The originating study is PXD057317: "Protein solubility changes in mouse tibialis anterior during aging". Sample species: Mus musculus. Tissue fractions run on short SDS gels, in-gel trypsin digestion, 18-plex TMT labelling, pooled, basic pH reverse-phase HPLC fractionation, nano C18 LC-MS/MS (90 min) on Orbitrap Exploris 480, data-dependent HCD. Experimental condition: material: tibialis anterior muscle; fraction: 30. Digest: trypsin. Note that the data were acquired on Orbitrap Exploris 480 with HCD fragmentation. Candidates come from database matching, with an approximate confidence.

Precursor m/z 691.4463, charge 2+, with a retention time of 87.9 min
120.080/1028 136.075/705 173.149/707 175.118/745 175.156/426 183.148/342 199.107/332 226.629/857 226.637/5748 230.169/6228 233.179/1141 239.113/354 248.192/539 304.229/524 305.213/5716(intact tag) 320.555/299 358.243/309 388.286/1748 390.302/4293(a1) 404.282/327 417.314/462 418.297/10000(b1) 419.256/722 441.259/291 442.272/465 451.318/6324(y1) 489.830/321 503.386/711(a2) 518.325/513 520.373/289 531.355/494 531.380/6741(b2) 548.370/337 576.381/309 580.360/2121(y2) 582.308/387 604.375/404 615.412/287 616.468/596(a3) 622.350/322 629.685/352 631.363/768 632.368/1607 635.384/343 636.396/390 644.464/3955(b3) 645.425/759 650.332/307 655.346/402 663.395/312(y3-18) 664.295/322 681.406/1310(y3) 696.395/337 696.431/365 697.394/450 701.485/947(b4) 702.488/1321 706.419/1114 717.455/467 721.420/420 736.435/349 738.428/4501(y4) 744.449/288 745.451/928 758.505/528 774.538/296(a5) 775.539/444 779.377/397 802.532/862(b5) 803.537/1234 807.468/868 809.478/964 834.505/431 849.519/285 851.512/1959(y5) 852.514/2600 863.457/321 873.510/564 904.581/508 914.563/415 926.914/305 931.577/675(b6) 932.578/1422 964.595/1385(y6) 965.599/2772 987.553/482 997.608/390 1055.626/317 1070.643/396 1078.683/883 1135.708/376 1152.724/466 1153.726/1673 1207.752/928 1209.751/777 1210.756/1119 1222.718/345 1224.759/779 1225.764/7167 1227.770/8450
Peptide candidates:
#1 (tmtpro)-LLLGTEK(tmtpro): 0.99
Theoretical neutral mass: 1380.8837 Da | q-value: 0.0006 | Source protein: Prosaposin (Psap, Q61207) | Protein positions: 521-527 | Organism: Mus musculus | Precursor neutral mass: 1380.878 Da | Residues whose order the peaks leave open: none